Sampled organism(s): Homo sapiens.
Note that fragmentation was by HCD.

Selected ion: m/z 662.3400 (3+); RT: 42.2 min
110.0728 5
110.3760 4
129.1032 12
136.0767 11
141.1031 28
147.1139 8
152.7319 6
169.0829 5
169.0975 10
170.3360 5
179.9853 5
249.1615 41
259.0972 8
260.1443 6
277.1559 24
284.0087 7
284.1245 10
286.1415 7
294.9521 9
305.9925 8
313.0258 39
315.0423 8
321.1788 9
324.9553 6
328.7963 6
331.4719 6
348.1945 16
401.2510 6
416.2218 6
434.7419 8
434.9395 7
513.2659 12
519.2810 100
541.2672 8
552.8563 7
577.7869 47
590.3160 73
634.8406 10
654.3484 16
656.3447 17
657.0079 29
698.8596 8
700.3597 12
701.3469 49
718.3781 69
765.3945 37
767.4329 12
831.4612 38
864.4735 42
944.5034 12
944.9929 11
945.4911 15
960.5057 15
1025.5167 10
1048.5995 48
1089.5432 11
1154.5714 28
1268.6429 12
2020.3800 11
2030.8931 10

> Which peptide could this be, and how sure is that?
PADEKLLEEEIQAPTSSK
Confidence: 0.90

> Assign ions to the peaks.
y1 at 147.1139, y3 at 321.1788, y5 at 519.2810, y5++ at 260.1443, y6 at 590.3160, y7 at 718.3781, y8 at 831.4612, y9 at 960.5057, y10 at 1089.5432, b2 at 169.0975, b3 at 284.1245, b5 at 541.2672, b6 at 654.3484, b7 at 767.4329, b9 at 1025.5167, b9++ at 513.2659, b10 at 1154.5714, b10++ at 577.7869, y1-H2O at 129.1032, y7-H2O at 700.3597, y7-NH3 at 701.3469, a2 at 141.1031, prec-H2O+++ at 656.3447, internal-PTS at 286.1415